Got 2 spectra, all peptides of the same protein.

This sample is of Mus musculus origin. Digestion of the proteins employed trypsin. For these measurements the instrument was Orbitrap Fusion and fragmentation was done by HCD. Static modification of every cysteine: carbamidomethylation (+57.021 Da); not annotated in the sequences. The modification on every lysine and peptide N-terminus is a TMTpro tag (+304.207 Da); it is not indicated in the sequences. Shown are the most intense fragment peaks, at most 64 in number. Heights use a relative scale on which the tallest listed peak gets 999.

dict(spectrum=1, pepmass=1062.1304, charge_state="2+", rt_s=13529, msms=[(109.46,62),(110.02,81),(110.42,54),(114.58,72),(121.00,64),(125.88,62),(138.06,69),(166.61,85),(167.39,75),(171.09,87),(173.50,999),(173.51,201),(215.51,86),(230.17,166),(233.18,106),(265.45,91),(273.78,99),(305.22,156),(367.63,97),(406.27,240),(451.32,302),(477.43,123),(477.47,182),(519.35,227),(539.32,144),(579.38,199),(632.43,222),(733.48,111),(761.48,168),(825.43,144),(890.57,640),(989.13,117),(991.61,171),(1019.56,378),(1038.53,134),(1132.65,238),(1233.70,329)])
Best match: TILEEEITPTIQK
Confidence: very strong
Explained peaks:
451.32 → y1
579.38 → y2
890.57 → y5
991.61 → y6
406.27 → b1
519.35 → b2
632.43 → b3
761.48 → b4
1019.56 → b6
1132.65 → b7
1233.70 → b8
733.48 → a4
305.22 → cleaved tag

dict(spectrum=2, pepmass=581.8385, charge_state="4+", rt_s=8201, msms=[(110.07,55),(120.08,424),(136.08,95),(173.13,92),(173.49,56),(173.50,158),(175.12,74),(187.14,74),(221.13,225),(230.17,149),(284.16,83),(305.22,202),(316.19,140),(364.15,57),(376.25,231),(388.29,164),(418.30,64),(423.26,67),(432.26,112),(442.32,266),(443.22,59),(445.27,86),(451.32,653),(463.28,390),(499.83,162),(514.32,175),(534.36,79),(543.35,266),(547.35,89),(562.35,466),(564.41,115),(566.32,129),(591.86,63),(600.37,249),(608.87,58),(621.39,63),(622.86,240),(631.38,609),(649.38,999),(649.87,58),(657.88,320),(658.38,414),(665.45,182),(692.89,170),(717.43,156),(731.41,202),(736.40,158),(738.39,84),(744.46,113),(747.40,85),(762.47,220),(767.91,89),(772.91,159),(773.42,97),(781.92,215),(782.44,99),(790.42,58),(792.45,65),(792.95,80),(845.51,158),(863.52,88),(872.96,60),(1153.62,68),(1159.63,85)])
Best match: ASVSITFDNSDKK
Confidence: very strong
Explained peaks:
451.32 → y1
442.32 → y2²⁺
499.83 → y3²⁺
543.35 → y4²⁺
600.37 → y5²⁺
657.88 → y6²⁺
731.41 → y7²⁺
376.25 → b1
463.28 → b2
562.35 → b3
649.38 → b4
762.47 → b5
863.52 → b6
591.86 → y5-NH3²⁺
773.42 → y8-NH3²⁺
445.27 → b2-H2O
631.38 → b4-H2O
744.46 → b5-H2O
845.51 → b6-H2O
534.36 → a3
621.39 → a4
364.15 → int(TFD)
120.08 → immonium F
305.22 → cleaved tag
658.38 → y6²⁺ iso1

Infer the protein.
Structural maintenance of chromosomes protein 2 (Smc2, Q8CG48).

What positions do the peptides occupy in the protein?
ASVSITFDNSDKK (77-89), TILEEEITPTIQK (197-209).

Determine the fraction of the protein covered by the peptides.
Of the 1191 residues in the protein, the peptides cover 26, or 2%.